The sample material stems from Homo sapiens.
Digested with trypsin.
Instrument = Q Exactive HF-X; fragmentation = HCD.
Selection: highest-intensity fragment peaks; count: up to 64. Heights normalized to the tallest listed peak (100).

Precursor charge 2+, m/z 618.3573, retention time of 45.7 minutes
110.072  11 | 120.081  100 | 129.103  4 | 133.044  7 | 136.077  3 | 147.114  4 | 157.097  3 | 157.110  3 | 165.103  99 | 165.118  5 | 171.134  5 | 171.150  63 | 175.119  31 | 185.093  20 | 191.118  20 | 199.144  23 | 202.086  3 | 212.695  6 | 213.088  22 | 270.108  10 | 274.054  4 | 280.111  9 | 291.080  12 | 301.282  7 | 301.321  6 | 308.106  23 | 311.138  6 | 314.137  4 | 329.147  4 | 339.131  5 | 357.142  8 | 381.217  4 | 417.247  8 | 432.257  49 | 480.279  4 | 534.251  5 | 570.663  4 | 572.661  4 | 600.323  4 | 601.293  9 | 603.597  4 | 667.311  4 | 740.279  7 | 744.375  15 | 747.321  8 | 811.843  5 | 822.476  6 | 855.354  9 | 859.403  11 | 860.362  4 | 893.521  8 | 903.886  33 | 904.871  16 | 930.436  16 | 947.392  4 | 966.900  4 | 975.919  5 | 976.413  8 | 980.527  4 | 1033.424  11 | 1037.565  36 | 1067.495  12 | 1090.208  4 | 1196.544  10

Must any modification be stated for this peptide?
The answer is no.

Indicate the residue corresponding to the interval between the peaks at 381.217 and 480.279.
Measured gap 99.062 versus residue mass 99.068: a match to valine (V).

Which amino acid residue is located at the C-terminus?
It is lysine (K).

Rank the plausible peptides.
VVGSATLQVAYK
Estimated probability: 99%

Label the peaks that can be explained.
mz,ion
171.150,a2
1037.565,y10
199.144,b2
893.521,y8
822.476,y7
480.279,y4
129.103,y1-18
980.527,y9
147.114,y1
381.217,y3
136.077,imm(Y)

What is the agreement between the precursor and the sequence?
With a calculated m/z of 618.3533, the error comes to +6.4 ppm.

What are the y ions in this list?
y1, y3, y4, y7, y8, y9 and y10.

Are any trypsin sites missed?
Count: 0.

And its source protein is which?
Collagen alpha-1(IX) chain (COL9A1, P20849), residues 77 to 88.